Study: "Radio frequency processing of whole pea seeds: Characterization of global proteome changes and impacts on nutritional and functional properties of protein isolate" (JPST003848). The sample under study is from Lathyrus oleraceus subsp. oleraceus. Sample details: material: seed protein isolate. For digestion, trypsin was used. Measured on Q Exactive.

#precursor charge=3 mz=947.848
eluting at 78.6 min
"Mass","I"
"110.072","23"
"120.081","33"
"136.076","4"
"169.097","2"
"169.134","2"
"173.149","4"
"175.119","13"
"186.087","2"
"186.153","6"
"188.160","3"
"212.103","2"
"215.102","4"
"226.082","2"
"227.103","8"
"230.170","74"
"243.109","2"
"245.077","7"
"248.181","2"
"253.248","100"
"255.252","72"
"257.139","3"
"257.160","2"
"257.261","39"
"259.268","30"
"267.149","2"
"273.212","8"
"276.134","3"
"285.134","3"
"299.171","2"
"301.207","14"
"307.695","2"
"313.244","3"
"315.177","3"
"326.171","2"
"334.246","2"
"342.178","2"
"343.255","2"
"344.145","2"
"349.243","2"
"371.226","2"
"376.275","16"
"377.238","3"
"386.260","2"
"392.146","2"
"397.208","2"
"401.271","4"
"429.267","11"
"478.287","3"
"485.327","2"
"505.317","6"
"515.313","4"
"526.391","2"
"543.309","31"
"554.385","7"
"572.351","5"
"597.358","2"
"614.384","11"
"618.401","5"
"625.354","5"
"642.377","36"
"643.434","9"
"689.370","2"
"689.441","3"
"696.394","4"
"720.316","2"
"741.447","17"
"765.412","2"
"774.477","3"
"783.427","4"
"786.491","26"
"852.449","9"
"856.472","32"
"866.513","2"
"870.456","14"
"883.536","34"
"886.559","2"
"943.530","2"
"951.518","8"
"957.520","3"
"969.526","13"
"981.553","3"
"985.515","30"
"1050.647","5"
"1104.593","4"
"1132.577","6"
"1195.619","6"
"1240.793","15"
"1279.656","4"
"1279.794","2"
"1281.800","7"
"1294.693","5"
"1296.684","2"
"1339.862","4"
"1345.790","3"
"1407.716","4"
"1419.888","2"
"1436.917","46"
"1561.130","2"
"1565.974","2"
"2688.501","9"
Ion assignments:
ion	m/z
y1 +K[+229.1629]	376.275
y2 +E	505.317
y3 +L	618.401
y4 +A	689.441
y5 +P	786.491
b1 +[+229.1629]-F	377.238
b2 +T	478.287
b3 +F	625.354
b4 +A	696.394
b5 +S	783.427
b6 +S	870.456
b7 +V	969.526
b9 +PE	1195.619
b10 +V	1294.693
b5-H2O	765.412
b6-H2O	852.449
b7-H2O	951.518
a1	349.243
a3	597.358
immonium H	110.072
immonium F	120.081
immonium Y	136.076
tag ion	230.170
Leading candidate: [+229.1629]-FTFASSVPEVHFSQYVPALEK[+229.1629]
Estimated probability: 99%
PTMs: a TMT 6/10/11-plex tag on the N-terminus and a TMT 6/10/11-plex tag on K21
Molecular formula: C129[13C]8H203N27[15N]2O36
Monoisotopic mass: 2840.5155 Da
Matched intensity: 27%
Backbone bonds with an ion: 14 of 20
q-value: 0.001
Neutral mass: 2840.522 Da
Residues whose order the peaks leave open: P8-E9, H11-V16
Likely also present: [+229.1629]-AQNVVDEFFQPVK[+229.1629]PTLGQIVR (3+), giving y1 175.119, b2 429.267, b3 543.309, y5 572.351, b4 642.377, b5 741.447, b6 856.472, y8 883.536, b7 985.515, b8 1132.577, y9 1240.793, b9 1279.656, y10 1339.862, b10 1407.716, y11 1436.917